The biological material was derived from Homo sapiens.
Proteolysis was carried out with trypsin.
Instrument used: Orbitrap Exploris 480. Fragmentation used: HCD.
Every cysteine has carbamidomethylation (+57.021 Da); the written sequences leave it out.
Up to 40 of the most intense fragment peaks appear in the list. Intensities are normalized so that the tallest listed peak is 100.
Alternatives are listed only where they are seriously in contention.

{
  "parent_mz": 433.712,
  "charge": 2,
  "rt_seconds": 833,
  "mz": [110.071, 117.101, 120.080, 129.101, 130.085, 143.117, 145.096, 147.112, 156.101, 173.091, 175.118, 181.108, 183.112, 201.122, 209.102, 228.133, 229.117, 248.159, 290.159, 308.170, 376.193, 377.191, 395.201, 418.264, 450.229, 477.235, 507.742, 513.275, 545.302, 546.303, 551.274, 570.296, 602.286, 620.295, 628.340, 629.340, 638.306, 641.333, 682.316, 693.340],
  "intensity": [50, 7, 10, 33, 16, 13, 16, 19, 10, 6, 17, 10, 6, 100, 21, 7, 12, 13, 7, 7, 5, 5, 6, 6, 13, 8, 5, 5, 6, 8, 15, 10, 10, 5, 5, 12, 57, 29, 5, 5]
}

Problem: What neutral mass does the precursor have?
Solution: By the relation M = (m/z − 1.00728) × 2, M is 865.409 Da.

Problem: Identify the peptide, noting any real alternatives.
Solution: {"DLSTSTSR": "98%"}

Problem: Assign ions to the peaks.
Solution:
m/z 175.118: y1
m/z 450.229: y4
m/z 551.274: y5
m/z 638.306: y6
m/z 229.117: b2
m/z 620.295: y6-H2O
m/z 201.122: a2

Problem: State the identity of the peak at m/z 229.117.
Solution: m/z 229.117 is b2: the first 2 residues (DL), charge 1+.

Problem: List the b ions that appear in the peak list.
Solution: b2.

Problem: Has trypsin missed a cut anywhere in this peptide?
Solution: It has none.

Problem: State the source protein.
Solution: Zinc finger CCCH domain-containing protein 7A (ZC3H7A, Q8IWR0), residues 370 to 377.